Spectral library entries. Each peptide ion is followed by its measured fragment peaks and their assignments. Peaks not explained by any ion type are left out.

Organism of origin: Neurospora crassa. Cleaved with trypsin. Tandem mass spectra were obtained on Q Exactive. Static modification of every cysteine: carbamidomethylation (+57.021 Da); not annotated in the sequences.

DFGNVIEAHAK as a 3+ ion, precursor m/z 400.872
102.056=158 imm(E)
110.072=741 imm(H)
120.081=1000 imm(F)
129.103=820 y1-H2O
130.087=297 y1-NH3
147.113=314 y1
218.150=103 y2
235.108=892 a2
263.104=124 b2
271.142=115 GNV internal
320.135=124 EAH-H2O internal
338.146=181 EAH internal
355.209=219 y3
426.246=146 y4
537.284=118 y5-H2O
555.289=284 y5
668.374=160 y6
P(correct): 99%